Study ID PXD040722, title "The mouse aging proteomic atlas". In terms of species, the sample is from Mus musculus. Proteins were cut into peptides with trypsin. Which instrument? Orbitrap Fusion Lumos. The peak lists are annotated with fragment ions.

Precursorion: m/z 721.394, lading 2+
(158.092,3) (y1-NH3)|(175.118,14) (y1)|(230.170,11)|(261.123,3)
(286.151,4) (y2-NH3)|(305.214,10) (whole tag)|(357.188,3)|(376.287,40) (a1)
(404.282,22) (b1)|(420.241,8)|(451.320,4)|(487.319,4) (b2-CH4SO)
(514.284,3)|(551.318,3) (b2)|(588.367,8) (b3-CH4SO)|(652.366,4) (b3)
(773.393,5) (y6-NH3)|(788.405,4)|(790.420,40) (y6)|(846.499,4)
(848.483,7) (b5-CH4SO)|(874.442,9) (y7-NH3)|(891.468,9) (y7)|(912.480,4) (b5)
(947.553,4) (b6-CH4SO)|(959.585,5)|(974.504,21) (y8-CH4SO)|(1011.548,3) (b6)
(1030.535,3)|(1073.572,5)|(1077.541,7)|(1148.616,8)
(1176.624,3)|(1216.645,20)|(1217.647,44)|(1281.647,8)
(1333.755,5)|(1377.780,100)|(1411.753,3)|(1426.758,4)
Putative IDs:
#1 (tmtpro)-VM(ox)TPYVQQR	secure, 99%
Modified residues: a TMTpro tag on the N-terminus and oxidation on M2
Monoisotopic mass: 1440.7720 Da
Bond coverage: 6 of 8
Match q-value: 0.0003
Protein: Membrane progesterone receptor epsilon (Paqr9, Q6TCG2)
Organism: Mus musculus
Precursor neutral mass: 1440.773 Da
Residues the ladder does not order: P4-Y5